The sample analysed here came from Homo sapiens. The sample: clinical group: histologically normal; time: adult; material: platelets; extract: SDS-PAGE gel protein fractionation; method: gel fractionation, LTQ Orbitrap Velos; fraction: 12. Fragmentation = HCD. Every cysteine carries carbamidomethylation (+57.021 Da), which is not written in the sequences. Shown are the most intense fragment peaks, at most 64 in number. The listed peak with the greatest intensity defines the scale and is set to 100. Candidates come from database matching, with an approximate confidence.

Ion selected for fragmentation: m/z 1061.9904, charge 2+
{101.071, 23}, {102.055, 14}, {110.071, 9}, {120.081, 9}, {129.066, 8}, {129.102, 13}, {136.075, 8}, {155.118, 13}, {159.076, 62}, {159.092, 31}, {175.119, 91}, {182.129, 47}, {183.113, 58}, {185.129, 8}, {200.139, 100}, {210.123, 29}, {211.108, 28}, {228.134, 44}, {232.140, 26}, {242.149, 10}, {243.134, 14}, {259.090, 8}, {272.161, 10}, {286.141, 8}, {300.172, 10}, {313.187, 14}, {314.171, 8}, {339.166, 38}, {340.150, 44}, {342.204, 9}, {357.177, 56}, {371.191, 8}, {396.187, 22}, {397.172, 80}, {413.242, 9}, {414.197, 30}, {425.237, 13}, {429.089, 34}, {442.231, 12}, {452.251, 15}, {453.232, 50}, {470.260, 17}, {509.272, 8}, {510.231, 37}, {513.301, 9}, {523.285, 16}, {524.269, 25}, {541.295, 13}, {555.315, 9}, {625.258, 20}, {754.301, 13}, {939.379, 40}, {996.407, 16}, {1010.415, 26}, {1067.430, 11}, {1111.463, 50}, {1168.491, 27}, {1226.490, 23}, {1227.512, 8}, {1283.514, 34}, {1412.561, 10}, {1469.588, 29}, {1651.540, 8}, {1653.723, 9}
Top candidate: QVELALWDTAGQ(deam)EDYDRL
Probability: 90%
Not ruled out: nothing close
Modifications: deamidation on Q12
Intensity explained: 43%
Order taken from the database: Q1-V2, T9-A10, G11-L18
Peaks accounted for: 101.071 is a1; 102.055 is imm E; 136.075 is imm Y; 159.092 is imm W; 200.139 is a2; 210.123 is b2-18; 211.108 is b2-17; 228.134 is b2; 314.171 is ELA internal; 339.166 is b3-18; 340.150 is b3-17; 357.177 is b3; 452.251 is b4-18; 453.232 is b4-17; 470.260 is b4; 513.301 is a5; 523.285 is b5-18; 524.269 is b5-17; 541.295 is b5; 996.407 is y8; 1168.491 is y10; 1283.514 is y11; 1469.588 is y12; 1653.723 is y14